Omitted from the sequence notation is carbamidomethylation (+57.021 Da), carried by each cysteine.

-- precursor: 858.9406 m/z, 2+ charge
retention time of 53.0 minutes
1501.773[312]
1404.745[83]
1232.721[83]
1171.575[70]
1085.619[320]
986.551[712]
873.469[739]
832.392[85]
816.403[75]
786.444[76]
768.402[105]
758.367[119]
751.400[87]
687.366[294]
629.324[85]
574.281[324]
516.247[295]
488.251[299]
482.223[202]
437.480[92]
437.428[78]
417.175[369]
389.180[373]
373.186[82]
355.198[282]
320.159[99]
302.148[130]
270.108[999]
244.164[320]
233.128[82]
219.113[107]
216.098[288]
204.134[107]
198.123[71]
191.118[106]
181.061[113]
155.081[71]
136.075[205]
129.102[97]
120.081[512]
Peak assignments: y2 (244.164); y5 (574.281); y6 (687.366); y7 (786.444); y8 (873.469); y9 (986.551); y10 (1085.619); y13 (1404.745); y14 (1501.773); y14^2+ (751.400); b2 (216.098); y1-H2O (129.102); y3-NH3 (355.198); PG internal (155.081); PGD internal (270.108); PGDF internal (417.175); PGDFV internal (516.247); PGDFVL internal (629.324); imm. F (120.081)
Interpretation: SQPGDFVLSVLSDQPK - 99%
Modifications: none | Theoretical neutral mass: 1715.8730 Da | Intensity explained: 70% | Backbone bonds with an ion: 9 of 15 | From protein: Tyrosine-protein phosphatase non-receptor type 6 (PTPN6, P29350) | Neutral mass: 1715.867 Da | Residues whose order the peaks leave open: S1-Q2, G4-F6, S12-Q14, P15-K16

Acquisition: Sample from Homo sapiens. Tandem mass spectra were obtained by HCD.